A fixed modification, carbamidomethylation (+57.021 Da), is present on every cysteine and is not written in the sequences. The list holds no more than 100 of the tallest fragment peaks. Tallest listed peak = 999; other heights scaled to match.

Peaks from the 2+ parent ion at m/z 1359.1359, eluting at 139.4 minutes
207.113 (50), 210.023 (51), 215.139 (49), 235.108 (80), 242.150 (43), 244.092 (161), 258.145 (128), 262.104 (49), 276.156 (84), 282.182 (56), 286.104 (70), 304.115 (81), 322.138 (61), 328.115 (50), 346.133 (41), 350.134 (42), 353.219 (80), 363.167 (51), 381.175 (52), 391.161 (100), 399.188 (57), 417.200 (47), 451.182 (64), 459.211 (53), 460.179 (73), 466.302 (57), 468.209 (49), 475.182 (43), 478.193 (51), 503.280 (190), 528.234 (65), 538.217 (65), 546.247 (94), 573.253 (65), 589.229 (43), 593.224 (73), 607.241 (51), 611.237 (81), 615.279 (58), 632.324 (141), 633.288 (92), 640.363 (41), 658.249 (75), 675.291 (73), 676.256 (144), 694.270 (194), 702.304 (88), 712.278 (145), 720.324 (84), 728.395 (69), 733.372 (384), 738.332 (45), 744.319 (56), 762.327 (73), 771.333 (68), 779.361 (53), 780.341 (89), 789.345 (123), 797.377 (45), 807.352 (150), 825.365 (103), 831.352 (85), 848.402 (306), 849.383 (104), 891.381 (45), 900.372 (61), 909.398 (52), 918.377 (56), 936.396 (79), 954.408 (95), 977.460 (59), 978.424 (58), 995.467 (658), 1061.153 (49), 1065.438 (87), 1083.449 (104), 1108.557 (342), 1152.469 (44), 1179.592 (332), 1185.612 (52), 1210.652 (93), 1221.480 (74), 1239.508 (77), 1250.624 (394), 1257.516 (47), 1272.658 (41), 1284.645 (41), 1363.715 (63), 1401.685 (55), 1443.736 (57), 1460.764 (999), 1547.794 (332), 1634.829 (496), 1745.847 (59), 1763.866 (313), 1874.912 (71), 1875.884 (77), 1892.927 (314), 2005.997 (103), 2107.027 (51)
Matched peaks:
207.113: SF-CO internal
215.139: TL internal
235.108: SF internal
244.092: b3-H2O
258.145: y2-H2O
262.104: b3
276.156: y2
282.182: PIA internal
286.104: SDT-H2O internal
304.115: SDT internal
322.138: SSF internal
350.134: FSD internal
353.219: PIAA internal
391.161: b4-H2O
417.200: SDTL internal
451.182: FSDT internal
459.211: DTLE internal
466.302: PIAAI internal
478.193: b5-H2O
503.280: y4
593.224: b6-H2O
611.237: b6
632.324: y5
694.270: b7-H2O
712.278: b7
733.372: y6
807.352: b8-H2O
825.365: b8
848.402: y7
936.396: b9-H2O
954.408: b9
977.460: y8-H2O
995.467: y8
1065.438: b10-H2O
1083.449: b10
1108.557: y9
1152.469: b11-H2O
1179.592: y10
1239.508: b12-H2O
1250.624: y11
1257.516: b12
1363.715: y12
1443.736: y13-NH3
1460.764: y13
1547.794: y14
1634.829: y15
1745.847: y16-H2O
1763.866: y16
1874.912: y17-H2O
1875.884: y17-NH3
1892.927: y17
2005.997: y18
2107.027: y19
Proposed peptide: SSSFSDTLEESSPIAAIFDTENLEK (prob. 0.99)
Mods: none
Precursor error: -1.1 ppm
Share of listed intensity explained: 73%
Cleavages seen: 18 of 24
Protein match: Desmoplakin (DSP, P15924)
Organism: Homo sapiens
Precursor neutral mass: 2716.257 Da

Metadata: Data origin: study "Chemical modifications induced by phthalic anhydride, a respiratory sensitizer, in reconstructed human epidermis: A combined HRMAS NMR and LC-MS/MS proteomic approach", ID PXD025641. The sample was prepared from Homo sapiens. Conditions of this sample: material: reconstructed human epidermis; treatment: phthalic anhydride (13C). Enzyme: trypsin. The measurements were made on Q Exactive HF.